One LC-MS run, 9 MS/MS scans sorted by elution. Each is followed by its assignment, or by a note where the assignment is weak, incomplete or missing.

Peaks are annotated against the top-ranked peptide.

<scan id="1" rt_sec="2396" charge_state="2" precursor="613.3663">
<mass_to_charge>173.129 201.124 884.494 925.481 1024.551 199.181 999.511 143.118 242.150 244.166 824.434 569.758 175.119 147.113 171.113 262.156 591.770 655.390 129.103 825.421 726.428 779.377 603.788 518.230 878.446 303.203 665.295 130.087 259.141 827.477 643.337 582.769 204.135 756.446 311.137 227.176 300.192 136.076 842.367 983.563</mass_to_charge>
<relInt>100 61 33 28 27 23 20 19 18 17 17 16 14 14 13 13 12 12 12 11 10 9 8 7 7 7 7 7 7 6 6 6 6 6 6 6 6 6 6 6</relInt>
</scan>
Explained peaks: [(175.119, "y1"), (655.390, "y6"), (726.428, "y7"), (827.477, "y8"), (884.494, "y9"), (983.563, "y10"), (171.113, "b2"), (242.150, "b3"), (143.118, "a2")]
Proposed sequence: AVAVGTAGLVNPR isolated at M+1 (prob. 0.90)
Molecular formula: C53H93N17O16

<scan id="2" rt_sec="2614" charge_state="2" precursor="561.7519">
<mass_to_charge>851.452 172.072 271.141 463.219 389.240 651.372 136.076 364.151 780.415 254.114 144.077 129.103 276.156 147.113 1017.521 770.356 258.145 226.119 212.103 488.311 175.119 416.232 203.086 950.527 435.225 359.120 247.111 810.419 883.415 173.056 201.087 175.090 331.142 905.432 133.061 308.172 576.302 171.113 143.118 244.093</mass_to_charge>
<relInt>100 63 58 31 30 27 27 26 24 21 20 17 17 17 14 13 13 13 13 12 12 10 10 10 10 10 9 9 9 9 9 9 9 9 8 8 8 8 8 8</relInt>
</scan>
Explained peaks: [(133.061, "y1"), (770.356, "b6"), (172.072, "y2-H2O"), (173.056, "y2-NH3"), (136.076, "immonium Y")]
Proposed sequence: DSRPWQYGN (prob. 0.60); alternatively another sequence or form (prob. 0.40)

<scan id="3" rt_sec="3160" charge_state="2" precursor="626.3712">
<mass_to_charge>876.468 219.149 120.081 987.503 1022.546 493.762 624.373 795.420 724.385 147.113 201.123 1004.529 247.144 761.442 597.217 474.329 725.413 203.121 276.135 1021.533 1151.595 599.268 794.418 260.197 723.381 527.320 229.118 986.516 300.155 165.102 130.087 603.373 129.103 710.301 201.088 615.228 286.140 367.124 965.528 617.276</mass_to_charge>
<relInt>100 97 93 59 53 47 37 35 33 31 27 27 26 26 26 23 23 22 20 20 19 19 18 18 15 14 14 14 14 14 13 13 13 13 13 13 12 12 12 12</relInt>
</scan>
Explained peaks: [(147.113, "y1"), (527.320, "y5"), (624.373, "y6"), (725.413, "y7"), (201.088, "b2"), (300.155, "b3"), (129.103, "y1-H2O"), (130.087, "y1-NH3")]
Proposed sequence: EAVLLTPPPSVK isolated at M+1 (prob. 0.85); alternatively another sequence or form (prob. 0.15)
Molecular formula: C58H99N13O17

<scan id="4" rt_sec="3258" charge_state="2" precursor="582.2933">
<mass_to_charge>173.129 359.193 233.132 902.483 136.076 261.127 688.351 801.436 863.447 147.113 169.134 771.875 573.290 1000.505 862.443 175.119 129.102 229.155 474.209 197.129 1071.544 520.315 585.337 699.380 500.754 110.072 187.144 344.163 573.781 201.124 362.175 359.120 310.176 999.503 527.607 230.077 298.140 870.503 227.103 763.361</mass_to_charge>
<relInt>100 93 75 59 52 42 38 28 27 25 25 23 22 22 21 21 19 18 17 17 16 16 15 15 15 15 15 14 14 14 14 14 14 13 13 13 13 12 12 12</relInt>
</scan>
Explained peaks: nothing assigned
Proposed sequence: not identified

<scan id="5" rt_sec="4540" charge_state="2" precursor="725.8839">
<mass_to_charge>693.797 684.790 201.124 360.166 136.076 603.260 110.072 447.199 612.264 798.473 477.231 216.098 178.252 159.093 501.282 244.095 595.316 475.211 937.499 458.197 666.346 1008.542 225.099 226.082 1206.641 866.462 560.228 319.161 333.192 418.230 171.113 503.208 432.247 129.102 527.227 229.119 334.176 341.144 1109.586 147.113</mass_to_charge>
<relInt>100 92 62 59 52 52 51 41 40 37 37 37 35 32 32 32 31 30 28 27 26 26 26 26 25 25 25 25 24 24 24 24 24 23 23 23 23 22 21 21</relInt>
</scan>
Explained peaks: [(147.113, "y1"), (319.161, "y3"), (418.230, "y4"), (798.473, "y8"), (334.176, "b3"), (129.102, "y1-H2O"), (136.076, "immonium Y")]
Proposed sequence: YGIMSTPALVVN[Deamidated]GK (prob. 0.65); alternatively another sequence or form (prob. 0.35)

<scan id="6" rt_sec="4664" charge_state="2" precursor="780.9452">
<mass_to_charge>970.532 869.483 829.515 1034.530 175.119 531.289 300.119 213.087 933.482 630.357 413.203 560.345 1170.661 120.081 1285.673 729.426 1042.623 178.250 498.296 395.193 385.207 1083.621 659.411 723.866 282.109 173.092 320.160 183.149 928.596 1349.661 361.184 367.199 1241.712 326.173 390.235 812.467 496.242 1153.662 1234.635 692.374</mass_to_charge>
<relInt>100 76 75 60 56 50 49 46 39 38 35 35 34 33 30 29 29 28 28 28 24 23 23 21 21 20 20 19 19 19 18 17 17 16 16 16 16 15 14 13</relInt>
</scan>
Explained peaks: [(390.235, "y4"), (560.345, "y6"), (659.411, "y7"), (829.515, "y9"), (928.596, "y10"), (1042.623, "y11"), (1241.712, "y13"), (173.092, "b2"), (320.160, "b3"), (1153.662, "y12-NH3"), (120.081, "immonium F")]
Proposed sequence: TAFAQNVGLVGLSGVK (prob. 0.99)
Molecular formula: C70H117N19O21
Precursor error: +5.6 ppm

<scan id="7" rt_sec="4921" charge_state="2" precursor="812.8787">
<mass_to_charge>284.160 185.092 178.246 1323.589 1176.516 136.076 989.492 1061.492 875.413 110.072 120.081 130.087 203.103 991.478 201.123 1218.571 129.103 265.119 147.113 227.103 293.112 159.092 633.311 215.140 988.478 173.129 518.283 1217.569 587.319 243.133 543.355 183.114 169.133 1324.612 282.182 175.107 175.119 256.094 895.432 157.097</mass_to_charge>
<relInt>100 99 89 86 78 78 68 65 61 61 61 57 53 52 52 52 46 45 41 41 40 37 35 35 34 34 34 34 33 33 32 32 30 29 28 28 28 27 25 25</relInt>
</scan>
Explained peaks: [(147.113, "y1"), (518.283, "y4"), (633.311, "y5"), (875.413, "y7"), (1061.492, "y8"), (1176.516, "y9"), (1323.589, "y10"), (203.103, "b2"), (129.103, "y1-H2O"), (130.087, "y1-NH3"), (185.092, "b2-H2O"), (284.160, "b3-H2O"), (175.107, "a2"), (173.129, "int TV-CO"), (183.114, "int TV-H2O"), (201.123, "int TV"), (215.140, "int EL-CO"), (243.133, "int EL"), (120.081, "immonium F"), (159.092, "immonium W")]
Proposed sequence: TTVFDWNQDELEK (prob. 0.99)
Molecular formula: C72H105N17O26
Precursor error: +0.7 ppm

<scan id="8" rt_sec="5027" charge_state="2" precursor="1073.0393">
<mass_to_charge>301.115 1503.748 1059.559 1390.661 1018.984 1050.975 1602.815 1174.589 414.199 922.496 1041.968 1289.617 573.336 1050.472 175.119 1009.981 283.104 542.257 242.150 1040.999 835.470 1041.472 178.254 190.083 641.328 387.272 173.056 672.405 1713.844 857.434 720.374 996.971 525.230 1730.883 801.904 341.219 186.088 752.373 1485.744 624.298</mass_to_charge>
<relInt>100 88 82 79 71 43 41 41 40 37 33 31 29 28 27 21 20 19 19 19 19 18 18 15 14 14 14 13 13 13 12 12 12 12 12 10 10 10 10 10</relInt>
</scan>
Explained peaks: [(175.119, "y1"), (387.272, "y3"), (573.336, "y5"), (672.405, "y6"), (835.470, "y7"), (922.496, "y8"), (1059.559, "y9"), (1174.589, "y10"), (1289.617, "y11"), (1390.661, "y12"), (1503.748, "y13"), (752.373, "y13(2+)"), (1602.815, "y14"), (801.904, "y14(2+)"), (1730.883, "y15"), (173.056, "b2"), (301.115, "b3"), (414.199, "b4"), (542.257, "b5"), (641.328, "b6"), (1485.744, "y13-H2O"), (1713.844, "y15-NH3"), (857.434, "y15-NH3(2+)"), (283.104, "b3-H2O"), (525.230, "b5-NH3"), (624.298, "b6-NH3"), (186.088, "int GQ"), (242.150, "int QL"), (341.219, "int LQV")]
Proposed sequence: DGQLQVLTDDHSYVGELVR isolated at M+1 (prob. 0.99)
Molecular formula: C92H146N26O33
Protein's organism: Moorella thermoacetica

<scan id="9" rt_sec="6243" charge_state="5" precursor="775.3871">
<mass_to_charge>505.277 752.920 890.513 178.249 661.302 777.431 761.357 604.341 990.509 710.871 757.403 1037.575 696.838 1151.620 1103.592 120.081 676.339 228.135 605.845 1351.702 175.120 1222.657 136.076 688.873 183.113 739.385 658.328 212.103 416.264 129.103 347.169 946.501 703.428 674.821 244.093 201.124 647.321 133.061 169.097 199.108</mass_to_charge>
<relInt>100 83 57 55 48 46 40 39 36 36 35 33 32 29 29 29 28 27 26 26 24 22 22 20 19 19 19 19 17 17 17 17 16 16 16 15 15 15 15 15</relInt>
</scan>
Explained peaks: [(505.277, "y5"), (604.341, "y6"), (946.501, "y9"), (228.135, "b2"), (129.103, "y1-H2O"), (990.509, "b19-H2O(2+)"), (212.103, "int PGG"), (120.081, "immonium F")]
Proposed sequence: LNEDLTEAIALGHDLGHTPFGHSGEEALNEVVPGGFK isolated at M+2 (prob. 0.60); alternatively another sequence or form (prob. 0.40)

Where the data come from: Sample origin: Moorella thermoacetica ATCC 39073. Proteolysis was carried out with trypsin. Measured on Orbitrap Fusion Lumos (HCD).